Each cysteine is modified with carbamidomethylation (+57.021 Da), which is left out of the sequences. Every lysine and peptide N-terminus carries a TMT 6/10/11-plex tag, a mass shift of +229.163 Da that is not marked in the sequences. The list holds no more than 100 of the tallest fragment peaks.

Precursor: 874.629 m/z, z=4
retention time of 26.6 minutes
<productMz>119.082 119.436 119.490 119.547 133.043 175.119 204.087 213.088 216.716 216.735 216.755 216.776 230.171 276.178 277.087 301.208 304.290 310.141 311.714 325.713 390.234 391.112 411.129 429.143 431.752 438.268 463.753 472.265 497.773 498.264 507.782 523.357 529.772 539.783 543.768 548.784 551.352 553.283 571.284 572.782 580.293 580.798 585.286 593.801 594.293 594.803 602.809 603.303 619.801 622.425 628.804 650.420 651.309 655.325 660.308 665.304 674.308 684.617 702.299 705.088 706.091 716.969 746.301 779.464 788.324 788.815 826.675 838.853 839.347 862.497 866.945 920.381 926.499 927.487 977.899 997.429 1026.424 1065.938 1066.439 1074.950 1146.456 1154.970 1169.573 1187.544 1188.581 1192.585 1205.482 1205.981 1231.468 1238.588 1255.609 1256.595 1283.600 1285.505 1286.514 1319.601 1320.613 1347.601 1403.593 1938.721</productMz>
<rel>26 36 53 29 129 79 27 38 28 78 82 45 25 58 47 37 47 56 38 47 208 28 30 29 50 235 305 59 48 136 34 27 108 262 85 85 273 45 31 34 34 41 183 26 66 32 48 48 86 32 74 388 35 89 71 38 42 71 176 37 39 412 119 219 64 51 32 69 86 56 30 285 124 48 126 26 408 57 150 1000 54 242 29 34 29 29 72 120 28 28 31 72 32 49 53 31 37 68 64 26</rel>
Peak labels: y(18)++ 1074.950, y(18)+++ 716.969, y(17)++ 1026.424, b(4) 650.420, b(6)++ 463.753, y(15)++ 920.381, b(3) 551.352, y(19)++ 1154.970, b(2) 438.268, b(5) 779.464, b(5)++ 390.234, b(8)-H2O++ 585.286, y(11)++ 702.299, y(18)-NH3++ 1066.439, imm(C(cam)) 133.043, y(16)++ 977.899, b(6) 926.499, y(20)++ isotope 1205.981, y(5) 655.325, b(7)++ 543.768, y(1) 175.119, y(20)++ 1205.482, y(17)+++ 684.617, y(14)++ 838.853, b(9) 1347.601, b(8)++ 594.293, y(13)++ 788.324, y(11) 1403.593, b(3)++ 276.178, y(18)-H2O++ 1065.938, b(6)-CH4SO 862.497, int PPD 310.141, y(19)-NH3++ 1146.456, y(21)++ 1285.505, b(4)++ 325.713, int EM(ox) 277.087, b(9)++ 674.308, int PD 213.088, b(9)-H2O++ 665.304, b(1) 301.208, a(4) 622.425, b(8)-H2O 1169.573, a(3) 523.357, whole tag 230.171
Best hit: AHLVEM(ox)CTCPPDYTGDSCQGCRPGYYR
Conf.: 99%
Close rivals: none found
Bond coverage: 17 of 26
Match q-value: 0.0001

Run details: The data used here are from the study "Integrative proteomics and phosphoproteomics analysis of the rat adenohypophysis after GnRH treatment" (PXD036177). Sample species: Rattus norvegicus. Digestion protease: trypsin. Run on Q Exactive HF, fragmented with HCD.